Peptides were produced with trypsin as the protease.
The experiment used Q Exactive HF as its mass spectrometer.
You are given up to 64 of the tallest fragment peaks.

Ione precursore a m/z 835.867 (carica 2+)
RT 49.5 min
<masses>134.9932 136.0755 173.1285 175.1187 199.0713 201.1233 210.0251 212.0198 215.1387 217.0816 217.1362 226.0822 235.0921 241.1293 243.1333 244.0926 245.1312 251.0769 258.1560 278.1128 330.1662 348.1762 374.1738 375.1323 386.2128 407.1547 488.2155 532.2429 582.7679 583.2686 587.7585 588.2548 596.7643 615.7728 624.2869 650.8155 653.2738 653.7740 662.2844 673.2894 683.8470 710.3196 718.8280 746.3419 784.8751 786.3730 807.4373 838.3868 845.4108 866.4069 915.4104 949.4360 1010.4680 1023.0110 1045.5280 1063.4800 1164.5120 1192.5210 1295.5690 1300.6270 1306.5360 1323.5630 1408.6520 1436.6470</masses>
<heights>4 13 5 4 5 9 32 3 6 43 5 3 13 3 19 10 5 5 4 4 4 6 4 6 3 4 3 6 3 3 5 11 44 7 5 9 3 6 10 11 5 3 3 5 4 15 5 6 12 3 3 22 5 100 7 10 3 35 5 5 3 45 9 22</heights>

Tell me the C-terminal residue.
S, that is, serine.

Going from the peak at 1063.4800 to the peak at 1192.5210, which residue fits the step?
gap=129.0410; residue=glutamate (E); residue mass=129.0426

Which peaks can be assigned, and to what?
136.0755 is Y immonium; 215.1387 is internal IE-CO; 217.0816 is y2-H2O; 217.1362 is internal MI-CO; 226.0822 is internal NE-H2O; 235.0921 is y2; 241.1293 is b2-NH3; 243.1333 is internal IE; 244.0926 is internal NE; 245.1312 is internal MI; 258.1560 is b2; 278.1128 is internal YN; 330.1662 is y3-H2O; 348.1762 is y3; 374.1738 is internal EMI; 375.1323 is internal NEM; 407.1547 is internal YNE; 488.2155 is internal NEMI; 532.2429 is b9^2; 587.7585 is b10-H2O^2; 588.2548 is b10-NH3^2; 596.7643 is b10^2; 653.2738 is b11-H2O^2; 653.7740 is b11-NH3^2; 662.2844 is b11^2; 673.2894 is b6; 710.3196 is b12-NH3^2; 718.8280 is b12^2; 786.3730 is b7; 949.4360 is b8; 1063.4800 is b9; 1192.5210 is b10; 1295.5690 is a11; 1306.5360 is b11-NH3; 1323.5630 is b11; 1408.6520 is a12; 1436.6470 is b12

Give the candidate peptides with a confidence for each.
TREGNDLYNEMIES
Chance of being right: 0.99

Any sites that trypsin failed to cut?
Missed after R2; count 1.

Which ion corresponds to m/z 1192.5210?
m/z 1192.5210, ion b10, the first 10 residues (TREGNDLYNE), charge 1+.